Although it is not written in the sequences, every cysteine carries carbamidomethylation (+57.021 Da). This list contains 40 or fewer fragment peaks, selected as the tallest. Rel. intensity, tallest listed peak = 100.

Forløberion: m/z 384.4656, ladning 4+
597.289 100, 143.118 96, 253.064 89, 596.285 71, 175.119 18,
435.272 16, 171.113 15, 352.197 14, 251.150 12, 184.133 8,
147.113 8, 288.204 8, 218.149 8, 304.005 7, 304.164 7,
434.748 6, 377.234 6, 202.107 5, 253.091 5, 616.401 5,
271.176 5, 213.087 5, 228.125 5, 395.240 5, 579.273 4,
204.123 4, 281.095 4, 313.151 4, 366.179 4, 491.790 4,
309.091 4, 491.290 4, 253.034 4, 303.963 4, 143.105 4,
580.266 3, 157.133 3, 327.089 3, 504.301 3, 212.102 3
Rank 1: LHTMALDHITAIAK (confidence 90%)
Theoretical neutral mass: 1533.8337 Da
Intensity explained: 11%
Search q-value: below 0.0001
From protein: NBAS subunit of NRZ tethering complex (NBAS, A0A3Q1MF39)
Measured neutral mass: 1533.833 Da
Ions assigned:
y1 147.113
y2 218.149
y6 616.401
y7^2+ 377.234
y8^2+ 434.748
y9^2+ 491.290
b2 251.150
b3 352.197
y9^2+ isotope 491.790

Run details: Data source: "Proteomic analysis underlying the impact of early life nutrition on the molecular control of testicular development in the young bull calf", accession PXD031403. The specimen is from Bos taurus. The sample: material: testes parenchyma. Peptides were generated by digestion with trypsin. Recorded with HCD fragmentation (instrument: Q Exactive).